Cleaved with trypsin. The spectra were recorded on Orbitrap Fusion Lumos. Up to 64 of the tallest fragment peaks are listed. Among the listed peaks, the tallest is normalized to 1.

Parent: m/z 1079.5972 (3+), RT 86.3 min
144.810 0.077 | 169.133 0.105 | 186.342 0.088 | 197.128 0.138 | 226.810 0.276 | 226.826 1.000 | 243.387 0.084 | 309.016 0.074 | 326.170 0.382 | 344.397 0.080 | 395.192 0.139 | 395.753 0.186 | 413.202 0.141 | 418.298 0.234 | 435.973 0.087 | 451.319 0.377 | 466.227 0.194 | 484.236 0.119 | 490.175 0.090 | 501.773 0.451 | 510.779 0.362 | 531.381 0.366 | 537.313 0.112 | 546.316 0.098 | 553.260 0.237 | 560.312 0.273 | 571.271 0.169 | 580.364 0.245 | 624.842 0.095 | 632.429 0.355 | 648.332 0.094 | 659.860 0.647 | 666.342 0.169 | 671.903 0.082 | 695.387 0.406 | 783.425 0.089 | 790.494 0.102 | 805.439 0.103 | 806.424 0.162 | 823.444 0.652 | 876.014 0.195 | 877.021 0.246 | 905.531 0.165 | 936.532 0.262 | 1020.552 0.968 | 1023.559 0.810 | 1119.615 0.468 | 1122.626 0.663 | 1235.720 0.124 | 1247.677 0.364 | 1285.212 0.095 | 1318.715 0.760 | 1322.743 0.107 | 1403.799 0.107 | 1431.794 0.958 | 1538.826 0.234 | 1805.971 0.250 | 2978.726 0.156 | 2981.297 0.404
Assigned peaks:
| m/z | ion |
|---|---|
| 169.13 | internal-PV-CO |
| 197.13 | internal-PV |
| 326.17 | internal-PVE |
| 413.20 | internal-PVES |
| 418.30 | b1 |
| 451.32 | y1 |
| 484.24 | internal-PVESA |
| 531.38 | b2 |
| 571.27 | internal-PVESAS |
| 580.36 | y2 |
| 632.43 | b3 |
| 695.39 | y3 |
| 790.49 | b5 |
| 805.44 | y12 2+ |
| 806.42 | y4-NH3 |
| 823.44 | y4 |
| 905.53 | b6 |
| 936.53 | y5 |
| 1020.55 | b7 |
| 1023.56 | y6 |
| 1119.62 | b8 |
| 1122.63 | y7 |
| 1235.72 | y8 |
| 1247.68 | b9 |
| 1318.72 | b10 |
| 1322.74 | y9 |
| 1403.80 | a11 |
| 1431.79 | b11 |
| 1805.97 | y14 |
Rank 1: [TMTpro]-LLTGTDDVQAIPVESASIVSLQDEK[TMTpro]
Confidence in the match: secure
Lower-ranked matches: -
Calculated monoisotopic mass: 3235.7684 Da
Mass error: +0.4 ppm
Explained intensity: 61%
Cleavages seen: 20 of 24
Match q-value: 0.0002
Observed mass: 3235.770 Da
Order not shown by the fragments: G4-T5, P12-V13, E14-A16